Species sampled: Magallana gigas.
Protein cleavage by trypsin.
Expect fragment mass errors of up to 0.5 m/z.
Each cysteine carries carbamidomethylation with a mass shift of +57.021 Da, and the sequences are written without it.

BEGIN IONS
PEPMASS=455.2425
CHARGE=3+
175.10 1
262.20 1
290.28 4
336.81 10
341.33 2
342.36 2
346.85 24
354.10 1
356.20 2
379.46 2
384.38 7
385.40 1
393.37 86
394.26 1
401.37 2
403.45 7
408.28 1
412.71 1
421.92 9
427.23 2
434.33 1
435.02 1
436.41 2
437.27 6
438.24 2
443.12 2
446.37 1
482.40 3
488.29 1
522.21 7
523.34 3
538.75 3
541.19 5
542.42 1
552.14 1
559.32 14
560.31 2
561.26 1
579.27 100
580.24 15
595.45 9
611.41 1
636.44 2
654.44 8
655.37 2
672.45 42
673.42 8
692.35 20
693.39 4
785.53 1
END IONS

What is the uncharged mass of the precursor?
Neutral mass = 3 × (m/z − 1.00728) = 1362.706 Da.

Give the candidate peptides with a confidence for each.
SSLLSALLGEMDK (high)

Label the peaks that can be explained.
- 290.28: y5++
- 336.81: b7++
- 346.85: y6++
- 393.37: b8++
- 401.37: b4
- 403.45: y7++
- 421.92: b9++
- 482.40: y9++
- 522.21: y4
- 523.34: y4 M+1
- 538.75: y10++
- 559.32: b6
- 560.31: b6 M+1
- 579.27: y5
- 580.24: y5 M+1
- 595.45: y11++
- 654.44: b7-H2O
- 655.37: b7-H2O M+1
- 672.45: b7
- 673.42: b7 M+1
- 692.35: y6
- 693.39: y6 M+1
- 785.53: b8

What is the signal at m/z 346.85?
m/z 346.85 is assigned as y6++, that is, the last 6 residues (LGEMDK), charge 2+.

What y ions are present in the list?
y4, y5, y6, y7, y9, y10 and y11.